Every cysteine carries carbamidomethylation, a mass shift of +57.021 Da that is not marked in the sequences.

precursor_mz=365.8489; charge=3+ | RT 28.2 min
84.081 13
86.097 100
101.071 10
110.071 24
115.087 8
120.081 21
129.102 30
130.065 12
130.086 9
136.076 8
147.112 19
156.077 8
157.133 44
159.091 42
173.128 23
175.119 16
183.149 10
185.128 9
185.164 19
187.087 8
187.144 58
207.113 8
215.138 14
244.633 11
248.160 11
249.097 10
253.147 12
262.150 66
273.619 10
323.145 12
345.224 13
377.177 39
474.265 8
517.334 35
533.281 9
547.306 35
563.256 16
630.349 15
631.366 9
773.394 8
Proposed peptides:
1) GQHPLWDSR - 0.99
Error: -0.8 ppm; Bond coverage: 5 of 8; Protein match: 1,4-alpha-glucan branching enzyme (100118463, A0A7M7H6I2); Protein positions: 312-320; Species: Nasonia vitripennis; Observed mass: 1094.525 Da; Residues the ladder does not order: G1-H3, P4-L5
Peak labels: 86.097 = L/I immonium, 262.150 = y2, 159.091 = W immonium, 377.177 = y3, 110.071 = H immonium, 175.119 = y1, 563.256 = y4, 323.145 = b3, 101.071 = Q immonium, 273.619 = y4-NH3²⁺, 533.281 = b5, 773.394 = y6

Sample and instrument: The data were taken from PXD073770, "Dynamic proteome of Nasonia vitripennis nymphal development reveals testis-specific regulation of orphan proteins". organism=Nasonia vitripennis. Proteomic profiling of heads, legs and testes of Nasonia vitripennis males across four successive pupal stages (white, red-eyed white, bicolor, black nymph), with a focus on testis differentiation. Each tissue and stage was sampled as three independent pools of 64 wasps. Proteins were subjected to digestion with trypsin. The peptides were measured on Q Exactive HF.